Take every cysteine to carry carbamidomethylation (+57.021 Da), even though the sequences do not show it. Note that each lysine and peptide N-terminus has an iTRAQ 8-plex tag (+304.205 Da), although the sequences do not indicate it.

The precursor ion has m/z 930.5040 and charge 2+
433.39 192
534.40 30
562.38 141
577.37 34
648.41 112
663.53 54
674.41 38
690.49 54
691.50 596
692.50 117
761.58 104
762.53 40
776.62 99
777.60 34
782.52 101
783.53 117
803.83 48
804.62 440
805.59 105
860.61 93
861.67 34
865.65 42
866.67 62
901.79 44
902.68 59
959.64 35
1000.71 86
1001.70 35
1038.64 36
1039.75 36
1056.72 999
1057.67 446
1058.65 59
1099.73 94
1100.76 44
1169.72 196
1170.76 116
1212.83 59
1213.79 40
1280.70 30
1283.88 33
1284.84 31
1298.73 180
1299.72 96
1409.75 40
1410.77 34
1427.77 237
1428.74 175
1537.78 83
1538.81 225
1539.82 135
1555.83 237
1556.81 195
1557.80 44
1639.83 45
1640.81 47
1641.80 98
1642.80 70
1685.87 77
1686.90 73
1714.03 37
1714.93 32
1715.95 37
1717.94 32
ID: QEEIPVVIAASEDR
Probability: 0.98
Formula: C73[13C]7H134N21[15N]O28
Precursor error: -0.5 ppm
Share of listed intensity explained: 73%
Protein match: Glycosyltransferase 8 domain-containing protein 1 (Glt8d1, Q6AYF6)
Position in protein: 63-76
Measured neutral mass: 1858.993 Da
Order taken from the database: A10-D13
Ion assignments: {"b(1)": 433.39, "a(2)": 534.40, "b(2)": 562.38, "y(5)": 577.37, "y(6)": 648.41, "a(3)": 663.53, "b(3)-NH3": 674.41, "b(3)": 691.50, "b(3) isotope": 692.50, "y(7)": 761.58, "y(7) isotope": 762.53, "a(4)": 776.62, "b(4)": 804.62, "b(4) isotope": 805.59, "y(8)": 860.61, "y(8) isotope": 861.67, "y(9)": 959.64, "b(6)": 1000.71, "b(6) isotope": 1001.70, "y(10)-H2O": 1038.64, "y(10)-NH3": 1039.75, "y(10)": 1056.72, "y(10) isotope": 1057.67, "b(7)": 1099.73, "b(7) isotope": 1100.76, "y(11)": 1169.72, "y(11) isotope": 1170.76, "b(8)": 1212.83, "b(8) isotope": 1213.79, "y(12)-H2O": 1280.70, "b(9)": 1283.88, "b(9) isotope": 1284.84, "y(12)": 1298.73, "y(12) isotope": 1299.72, "y(13)-H2O": 1409.75, "y(13)": 1427.77, "y(13) isotope": 1428.74, "b(13)": 1685.87, "b(13) isotope": 1686.90}

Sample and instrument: The material is from Rattus rattus. Recorded for this sample: material: INS-1E insulinoma cells; strain: INS-1E. The peptides come from proteins digested with trypsin. Instrument: LTQ Orbitrap Velos (fragmentation by CID). Low-resolution MS/MS; allow 0.5 m/z on fragment masses.